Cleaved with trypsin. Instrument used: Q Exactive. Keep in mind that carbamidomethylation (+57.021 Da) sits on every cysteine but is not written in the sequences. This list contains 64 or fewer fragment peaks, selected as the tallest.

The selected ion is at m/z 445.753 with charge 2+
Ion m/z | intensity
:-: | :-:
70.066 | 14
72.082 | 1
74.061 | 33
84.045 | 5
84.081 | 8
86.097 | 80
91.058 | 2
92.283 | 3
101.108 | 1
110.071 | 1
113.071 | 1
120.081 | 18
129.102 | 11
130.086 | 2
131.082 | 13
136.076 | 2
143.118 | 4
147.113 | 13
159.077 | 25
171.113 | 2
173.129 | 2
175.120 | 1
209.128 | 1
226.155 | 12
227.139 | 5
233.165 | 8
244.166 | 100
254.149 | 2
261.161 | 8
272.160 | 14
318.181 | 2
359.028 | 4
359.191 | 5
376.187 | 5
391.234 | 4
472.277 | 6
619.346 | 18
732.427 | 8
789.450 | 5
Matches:
  TGLFLDPK, probability 99%
Modifications: none
Molecular formula: C42H67N9O12
Explained intensity: 94%
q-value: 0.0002
Measured neutral mass: 889.491 Da
Peak identities: y(1) +K 147.113 | y(2) +P 244.166 | y(3) +D 359.191 | y(4) +L 472.277 | y(5) +F 619.346 | y(6) +L 732.427 | y(7) +G 789.450 | b(2) +TG 159.077 | b(3) +L 272.160 | y(1)-H2O 129.102 | y(1)-NH3 130.086 | y(2)-H2O 226.155 | y(2)-NH3 227.139 | b(3)-H2O 254.149 | a(1) 74.061 | a(2) 131.082 | internal GL-CO 143.118 | internal GL 171.113 | internal LF-CO 233.165 | internal LF 261.161 | internal GLF 318.181 | internal FLD 376.187 | immonium P 70.066 | immonium K-NH3 84.081 | immonium L/I 86.097 | immonium K 101.108 | immonium F 120.081